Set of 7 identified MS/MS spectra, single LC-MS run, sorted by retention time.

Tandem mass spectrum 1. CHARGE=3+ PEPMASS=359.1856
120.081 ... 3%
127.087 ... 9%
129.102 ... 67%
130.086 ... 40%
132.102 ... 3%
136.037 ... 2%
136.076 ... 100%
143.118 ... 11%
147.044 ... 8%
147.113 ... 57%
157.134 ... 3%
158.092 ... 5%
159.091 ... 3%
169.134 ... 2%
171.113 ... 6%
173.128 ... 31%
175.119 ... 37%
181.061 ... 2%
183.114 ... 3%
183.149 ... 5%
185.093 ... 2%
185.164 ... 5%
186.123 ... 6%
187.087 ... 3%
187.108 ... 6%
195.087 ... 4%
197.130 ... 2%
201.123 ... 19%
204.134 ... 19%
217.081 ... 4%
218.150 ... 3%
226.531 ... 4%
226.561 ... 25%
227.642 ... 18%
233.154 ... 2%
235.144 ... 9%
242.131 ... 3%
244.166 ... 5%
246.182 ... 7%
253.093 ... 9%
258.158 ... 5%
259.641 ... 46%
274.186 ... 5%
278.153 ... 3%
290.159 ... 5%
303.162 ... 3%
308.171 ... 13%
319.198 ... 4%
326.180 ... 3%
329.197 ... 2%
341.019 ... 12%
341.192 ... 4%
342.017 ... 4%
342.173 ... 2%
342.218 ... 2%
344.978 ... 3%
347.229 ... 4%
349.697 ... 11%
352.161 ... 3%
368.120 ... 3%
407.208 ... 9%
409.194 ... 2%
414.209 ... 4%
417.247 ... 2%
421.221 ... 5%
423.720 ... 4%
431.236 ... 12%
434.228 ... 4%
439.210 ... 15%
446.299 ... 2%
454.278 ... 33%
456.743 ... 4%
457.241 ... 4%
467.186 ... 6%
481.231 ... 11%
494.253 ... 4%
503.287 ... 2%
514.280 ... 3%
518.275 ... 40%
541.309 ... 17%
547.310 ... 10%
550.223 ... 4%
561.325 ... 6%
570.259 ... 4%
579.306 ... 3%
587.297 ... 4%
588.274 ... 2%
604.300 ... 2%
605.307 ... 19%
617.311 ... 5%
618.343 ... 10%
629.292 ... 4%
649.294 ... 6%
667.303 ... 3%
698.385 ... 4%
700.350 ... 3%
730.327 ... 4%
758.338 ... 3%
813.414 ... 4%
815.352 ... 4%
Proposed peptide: YVDHDVTVK
Reliability: high
Fragment annotation:
m/z 136.076: imm Y
m/z 129.102: y1-H2O
m/z 147.113: y1
m/z 130.086: y1-NH3
m/z 349.697: y6 2+
m/z 407.208: y7 2+
m/z 235.144: a2
m/z 246.182: y2
m/z 561.325: y5
m/z 467.186: internal VDHD
m/z 813.414: y7
m/z 698.385: y6
m/z 456.743: y8 2+
m/z 347.229: y3
m/z 368.120: internal DHD
m/z 352.161: internal VDH
m/z 446.299: y4

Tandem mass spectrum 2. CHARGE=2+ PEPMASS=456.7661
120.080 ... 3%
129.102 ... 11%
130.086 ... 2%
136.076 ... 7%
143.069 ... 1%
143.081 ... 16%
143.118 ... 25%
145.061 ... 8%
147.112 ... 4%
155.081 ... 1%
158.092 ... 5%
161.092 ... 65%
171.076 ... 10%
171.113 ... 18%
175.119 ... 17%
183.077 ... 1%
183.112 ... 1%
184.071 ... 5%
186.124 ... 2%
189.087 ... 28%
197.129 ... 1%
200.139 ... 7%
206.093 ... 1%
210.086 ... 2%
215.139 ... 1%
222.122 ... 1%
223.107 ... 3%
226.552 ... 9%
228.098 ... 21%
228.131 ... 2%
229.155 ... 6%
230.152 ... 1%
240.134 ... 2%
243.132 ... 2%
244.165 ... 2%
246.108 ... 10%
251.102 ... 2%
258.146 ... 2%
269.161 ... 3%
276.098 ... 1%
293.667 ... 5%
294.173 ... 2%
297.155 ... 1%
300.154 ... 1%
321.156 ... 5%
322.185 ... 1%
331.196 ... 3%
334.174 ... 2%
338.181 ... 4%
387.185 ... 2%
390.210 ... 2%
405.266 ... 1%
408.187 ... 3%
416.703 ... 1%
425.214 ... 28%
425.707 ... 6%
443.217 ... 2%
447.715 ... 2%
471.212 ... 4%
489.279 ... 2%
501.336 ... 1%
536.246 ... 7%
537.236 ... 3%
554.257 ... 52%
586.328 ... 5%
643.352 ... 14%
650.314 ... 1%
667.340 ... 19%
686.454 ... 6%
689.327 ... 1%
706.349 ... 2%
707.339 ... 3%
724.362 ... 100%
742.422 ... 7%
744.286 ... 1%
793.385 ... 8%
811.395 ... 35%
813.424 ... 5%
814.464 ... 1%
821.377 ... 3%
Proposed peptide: VAVGPVTNR
Reliability: fairly high
Fragment annotation:
m/z 143.118: a2
m/z 171.113: b2
m/z 175.119: y1
m/z 643.352: y6
m/z 742.422: y7
m/z 158.092: y1-NH3
m/z 293.667: y5 2+
m/z 586.328: y5
m/z 390.210: y3
m/z 489.279: y4

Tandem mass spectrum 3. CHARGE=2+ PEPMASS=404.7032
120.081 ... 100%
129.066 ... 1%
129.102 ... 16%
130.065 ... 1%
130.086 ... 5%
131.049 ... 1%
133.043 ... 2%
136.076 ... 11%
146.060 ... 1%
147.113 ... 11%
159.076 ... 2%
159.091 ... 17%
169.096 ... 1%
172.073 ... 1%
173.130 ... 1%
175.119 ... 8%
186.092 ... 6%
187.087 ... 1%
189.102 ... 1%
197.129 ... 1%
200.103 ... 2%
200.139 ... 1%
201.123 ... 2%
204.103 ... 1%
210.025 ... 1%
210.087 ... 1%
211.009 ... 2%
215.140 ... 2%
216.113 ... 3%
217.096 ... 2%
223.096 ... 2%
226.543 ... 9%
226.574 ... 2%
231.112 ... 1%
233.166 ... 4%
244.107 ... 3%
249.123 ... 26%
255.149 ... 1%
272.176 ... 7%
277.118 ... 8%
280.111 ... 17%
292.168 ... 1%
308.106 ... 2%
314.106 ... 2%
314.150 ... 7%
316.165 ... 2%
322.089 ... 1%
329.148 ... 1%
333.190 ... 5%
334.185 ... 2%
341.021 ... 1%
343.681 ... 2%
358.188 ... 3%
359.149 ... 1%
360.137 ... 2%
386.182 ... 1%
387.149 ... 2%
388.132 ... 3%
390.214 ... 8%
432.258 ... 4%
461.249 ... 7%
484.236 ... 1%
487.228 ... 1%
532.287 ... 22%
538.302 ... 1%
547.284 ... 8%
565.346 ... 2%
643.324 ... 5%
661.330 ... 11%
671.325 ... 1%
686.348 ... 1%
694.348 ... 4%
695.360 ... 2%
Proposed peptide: FEAAGWK
Reliability: high
Fragment annotation:
m/z 120.081: imm F
m/z 249.123: a2
m/z 532.287: y5
m/z 159.091: imm W
m/z 129.102: y1-H2O
m/z 661.330: y6
m/z 147.113: y1
m/z 390.214: y3
m/z 277.118: b2
m/z 461.249: y4
m/z 333.190: y2
m/z 130.086: y1-NH3
m/z 643.324: y6-H2O
m/z 216.113: internal GW-CO
m/z 244.107: internal GW
m/z 316.165: y2-NH3
m/z 200.103: internal AAG
m/z 386.182: internal AAGW
m/z 329.148: internal EAAG
m/z 129.066: internal AG

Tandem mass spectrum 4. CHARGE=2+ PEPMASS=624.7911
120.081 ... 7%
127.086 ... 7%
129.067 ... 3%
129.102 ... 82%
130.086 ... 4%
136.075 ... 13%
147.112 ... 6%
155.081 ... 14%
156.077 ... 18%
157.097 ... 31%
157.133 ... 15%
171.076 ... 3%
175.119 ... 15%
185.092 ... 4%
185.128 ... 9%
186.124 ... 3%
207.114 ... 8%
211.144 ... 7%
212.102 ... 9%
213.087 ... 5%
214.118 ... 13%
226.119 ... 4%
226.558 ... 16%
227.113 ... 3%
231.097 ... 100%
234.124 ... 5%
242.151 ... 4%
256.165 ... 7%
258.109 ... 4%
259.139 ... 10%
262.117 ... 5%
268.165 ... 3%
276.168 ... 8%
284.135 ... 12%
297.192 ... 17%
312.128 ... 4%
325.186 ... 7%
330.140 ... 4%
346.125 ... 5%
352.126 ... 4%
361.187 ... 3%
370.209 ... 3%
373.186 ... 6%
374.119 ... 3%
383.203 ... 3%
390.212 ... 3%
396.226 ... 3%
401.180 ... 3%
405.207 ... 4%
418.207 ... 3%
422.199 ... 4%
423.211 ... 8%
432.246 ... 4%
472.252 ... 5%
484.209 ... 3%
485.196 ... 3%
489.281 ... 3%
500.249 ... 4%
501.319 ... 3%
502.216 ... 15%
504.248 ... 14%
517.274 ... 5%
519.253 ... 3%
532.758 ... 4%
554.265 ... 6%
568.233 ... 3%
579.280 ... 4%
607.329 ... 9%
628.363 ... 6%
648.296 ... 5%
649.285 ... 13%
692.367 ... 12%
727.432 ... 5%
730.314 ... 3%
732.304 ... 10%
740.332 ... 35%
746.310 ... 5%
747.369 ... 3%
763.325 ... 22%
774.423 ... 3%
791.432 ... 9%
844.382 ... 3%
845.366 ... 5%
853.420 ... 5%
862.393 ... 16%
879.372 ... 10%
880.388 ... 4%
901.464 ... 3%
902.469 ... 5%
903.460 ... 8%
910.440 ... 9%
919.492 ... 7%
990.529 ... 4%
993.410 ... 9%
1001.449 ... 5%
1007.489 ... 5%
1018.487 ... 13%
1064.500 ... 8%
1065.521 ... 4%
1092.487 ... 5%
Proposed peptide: GVVNFKEEDPD
Reliability: high
Fragment annotation:
m/z 231.097: y2
m/z 129.102: a2
m/z 157.097: b2
m/z 502.216: internal KEED
m/z 1018.487: b9
m/z 879.372: y7
m/z 732.304: y6
m/z 993.410: y8
m/z 903.460: b8
m/z 120.081: imm F
m/z 256.165: b3
m/z 213.087: y2-H2O
m/z 346.125: y3
m/z 517.274: b5
m/z 1001.449: b9-NH3
m/z 1092.487: y9
m/z 500.249: b5-NH3
m/z 361.187: internal VNF
m/z 370.209: b4
m/z 489.281: a5
m/z 390.212: internal NFK
m/z 519.253: internal NFKE
m/z 374.119: internal EED

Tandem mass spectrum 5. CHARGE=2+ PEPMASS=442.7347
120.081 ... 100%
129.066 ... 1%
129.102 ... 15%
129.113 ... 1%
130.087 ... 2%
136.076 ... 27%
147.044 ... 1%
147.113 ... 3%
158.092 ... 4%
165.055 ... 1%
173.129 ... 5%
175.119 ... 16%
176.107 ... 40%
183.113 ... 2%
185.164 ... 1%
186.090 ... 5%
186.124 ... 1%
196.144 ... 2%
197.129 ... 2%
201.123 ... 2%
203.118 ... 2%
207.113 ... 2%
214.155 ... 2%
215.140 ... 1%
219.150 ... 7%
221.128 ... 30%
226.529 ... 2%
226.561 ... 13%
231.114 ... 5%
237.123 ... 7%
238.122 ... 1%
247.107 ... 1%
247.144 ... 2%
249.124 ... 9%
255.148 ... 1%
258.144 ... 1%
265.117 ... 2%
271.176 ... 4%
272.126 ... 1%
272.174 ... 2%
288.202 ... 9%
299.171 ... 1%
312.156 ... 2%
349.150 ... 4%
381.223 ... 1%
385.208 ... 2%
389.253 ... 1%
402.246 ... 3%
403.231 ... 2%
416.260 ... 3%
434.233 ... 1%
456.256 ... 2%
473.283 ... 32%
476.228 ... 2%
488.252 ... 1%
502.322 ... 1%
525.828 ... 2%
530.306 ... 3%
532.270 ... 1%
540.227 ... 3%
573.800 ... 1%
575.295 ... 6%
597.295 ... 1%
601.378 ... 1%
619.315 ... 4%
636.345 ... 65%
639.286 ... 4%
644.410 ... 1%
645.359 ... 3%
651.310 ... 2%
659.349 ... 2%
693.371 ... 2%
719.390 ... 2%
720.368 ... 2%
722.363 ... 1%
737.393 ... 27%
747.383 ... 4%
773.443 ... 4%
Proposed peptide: FTYGQLR
Reliability: high
Fragment annotation:
m/z 120.081: imm F
m/z 636.345: y5
m/z 473.283: y4
m/z 221.128: a2
m/z 136.076: imm Y
m/z 737.393: y6
m/z 175.119: y1
m/z 288.202: y2
m/z 249.124: b2
m/z 237.123: internal TY-CO
m/z 231.114: b2-H2O
m/z 349.150: internal YGQ
m/z 158.092: y1-NH3
m/z 619.315: y5-NH3
m/z 271.176: y2-NH3
m/z 416.260: y3
m/z 456.256: y4-NH3
m/z 265.117: internal TY
m/z 720.368: y6-NH3
m/z 247.107: internal TY-H2O
m/z 129.113: imm R
m/z 299.171: internal GQL

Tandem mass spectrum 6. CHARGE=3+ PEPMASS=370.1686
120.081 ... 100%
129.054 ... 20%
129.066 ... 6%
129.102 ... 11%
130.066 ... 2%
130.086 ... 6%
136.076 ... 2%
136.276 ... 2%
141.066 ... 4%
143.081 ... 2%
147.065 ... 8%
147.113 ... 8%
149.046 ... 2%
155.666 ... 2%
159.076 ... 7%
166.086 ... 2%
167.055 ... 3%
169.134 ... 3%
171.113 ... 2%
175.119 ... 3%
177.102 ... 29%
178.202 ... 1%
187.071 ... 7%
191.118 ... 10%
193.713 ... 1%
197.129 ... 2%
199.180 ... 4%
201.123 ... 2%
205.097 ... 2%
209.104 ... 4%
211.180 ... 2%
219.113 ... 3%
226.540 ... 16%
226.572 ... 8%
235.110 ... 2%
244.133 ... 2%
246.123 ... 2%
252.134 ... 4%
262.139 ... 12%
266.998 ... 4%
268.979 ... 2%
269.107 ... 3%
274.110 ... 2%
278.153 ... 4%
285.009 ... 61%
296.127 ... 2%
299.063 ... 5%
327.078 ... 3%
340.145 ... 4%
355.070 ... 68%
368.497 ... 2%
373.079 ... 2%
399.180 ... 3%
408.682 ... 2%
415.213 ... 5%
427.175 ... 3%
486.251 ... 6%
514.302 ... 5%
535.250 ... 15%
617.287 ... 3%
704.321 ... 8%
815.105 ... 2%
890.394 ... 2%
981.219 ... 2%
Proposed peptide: FAGESMAHMK
Reliability: high
Fragment annotation:
m/z 120.081: imm F
m/z 129.102: y1-H2O
m/z 191.118: a2
m/z 704.321: y6
m/z 147.113: y1
m/z 486.251: y4
m/z 130.086: y1-NH3
m/z 415.213: y3
m/z 278.153: y2
m/z 340.145: internal MAH
m/z 427.175: internal SMAH
m/z 617.287: y5
m/z 219.113: b2
m/z 890.394: y8

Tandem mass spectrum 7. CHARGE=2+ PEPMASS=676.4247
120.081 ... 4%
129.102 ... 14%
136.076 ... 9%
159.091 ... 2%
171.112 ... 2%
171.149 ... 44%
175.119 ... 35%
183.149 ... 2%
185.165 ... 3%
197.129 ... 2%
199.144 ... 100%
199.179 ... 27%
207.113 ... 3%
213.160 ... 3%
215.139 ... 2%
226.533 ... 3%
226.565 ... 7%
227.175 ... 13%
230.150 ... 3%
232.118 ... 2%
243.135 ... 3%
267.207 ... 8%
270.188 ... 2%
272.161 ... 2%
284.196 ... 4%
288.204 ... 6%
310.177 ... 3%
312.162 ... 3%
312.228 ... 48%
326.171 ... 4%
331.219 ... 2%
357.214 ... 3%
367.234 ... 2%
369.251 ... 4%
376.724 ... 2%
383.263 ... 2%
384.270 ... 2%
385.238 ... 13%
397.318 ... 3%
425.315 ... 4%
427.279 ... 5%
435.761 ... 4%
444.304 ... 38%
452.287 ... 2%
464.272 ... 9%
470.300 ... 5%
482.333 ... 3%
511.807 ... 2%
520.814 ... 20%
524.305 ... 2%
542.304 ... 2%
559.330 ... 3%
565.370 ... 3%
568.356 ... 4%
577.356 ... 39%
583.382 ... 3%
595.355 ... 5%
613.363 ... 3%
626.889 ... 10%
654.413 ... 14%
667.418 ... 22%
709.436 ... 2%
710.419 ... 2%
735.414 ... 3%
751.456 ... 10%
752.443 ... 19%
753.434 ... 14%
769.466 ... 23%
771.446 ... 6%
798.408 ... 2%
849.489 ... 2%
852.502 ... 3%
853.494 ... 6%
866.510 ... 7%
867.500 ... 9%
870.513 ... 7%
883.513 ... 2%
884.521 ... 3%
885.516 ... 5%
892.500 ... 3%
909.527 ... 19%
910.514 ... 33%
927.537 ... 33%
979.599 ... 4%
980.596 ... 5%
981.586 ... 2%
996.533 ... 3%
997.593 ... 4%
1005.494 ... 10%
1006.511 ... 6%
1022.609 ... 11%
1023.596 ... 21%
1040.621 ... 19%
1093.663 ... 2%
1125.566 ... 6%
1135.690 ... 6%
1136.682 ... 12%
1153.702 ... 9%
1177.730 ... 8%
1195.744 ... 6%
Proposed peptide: VVIIGTPIDLRR
Reliability: high
Fragment annotation:
m/z 199.144: b2
m/z 312.228: b3
m/z 171.149: a2
m/z 577.356: y10 2+
m/z 444.304: y3
m/z 175.119: y1
m/z 927.537: y8
m/z 910.514: y8-NH3
m/z 199.179: internal II-CO
m/z 769.466: y6
m/z 667.418: prec-H2O 2+
m/z 1023.596: y9-NH3
m/z 520.814: y9 2+
m/z 909.527: y8-H2O
m/z 1040.621: y9
m/z 752.443: y6-NH3
m/z 385.238: y6 2+
m/z 227.175: internal II
m/z 1136.682: y10-NH3
m/z 1022.609: y9-H2O
m/z 626.889: y11 2+
m/z 751.456: y6-H2O
m/z 464.272: y8 2+
m/z 1153.702: y10
m/z 1177.730: b11
m/z 870.513: y7
m/z 1135.690: y10-H2O
m/z 853.494: y7-NH3
m/z 595.355: internal PIDLR
m/z 427.279: y3-NH3
m/z 435.761: y7 2+
m/z 326.171: internal PID
m/z 568.356: y10-H2O 2+
m/z 425.315: b4
m/z 284.196: internal IIG
m/z 213.160: internal VI
m/z 583.382: b6
m/z 482.333: b5
m/z 559.330: y4
m/z 852.502: y7-H2O
m/z 565.370: b6-H2O
m/z 185.165: internal VI-CO
m/z 397.318: a4
m/z 376.724: y6-NH3 2+
m/z 511.807: y9-H2O 2+
m/z 171.112: internal IG
m/z 272.161: internal IGT
m/z 331.219: y2
m/z 383.263: internal VIIG
m/z 542.304: y4-NH3

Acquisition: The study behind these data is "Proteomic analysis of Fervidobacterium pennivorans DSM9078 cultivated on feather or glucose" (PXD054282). The specimen is from Fervidobacterium pennivorans DSM 9078. Conditions of this sample: strain: DSM 9078; genome: CP003260. Enzyme used for proteolysis: trypsin. MS instrument: Orbitrap Exploris 480.